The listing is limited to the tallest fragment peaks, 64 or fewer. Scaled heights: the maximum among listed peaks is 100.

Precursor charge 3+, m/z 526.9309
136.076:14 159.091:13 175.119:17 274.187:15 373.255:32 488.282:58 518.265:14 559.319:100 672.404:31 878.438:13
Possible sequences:
1. WYDLEEALADVVR | 0.99
PTMs: none
Precursor error: -1.1 ppm
Explained intensity: 91%
Bonds covered: 6 of 12
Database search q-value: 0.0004
Source protein: Epimerase family protein YfcH (yfcH, P77775)
Taxon: Escherichia coli
Order taken from the database: W1-A7
Interpreted peaks: 559.319 y5; 488.282 y4; 373.255 y3; 672.404 y6; 175.119 y1; 274.187 y2; 136.076 Y immonium; 159.091 W immonium

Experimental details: Biological source: Escherichia coli. The sample: run type: fraction series; strain: K12; material: affinity pull-down eluate from cell lysate; genotype: SPA-tagged nusG; treatment: anti-FLAG pull-down, bait NusG; extract: sulfo-SDA crosslinked tryptic peptides, peptide size exclusion fraction; fraction: SEC fraction 10. Digestion was done with trypsin. Instrument of acquisition: Orbitrap Fusion Lumos.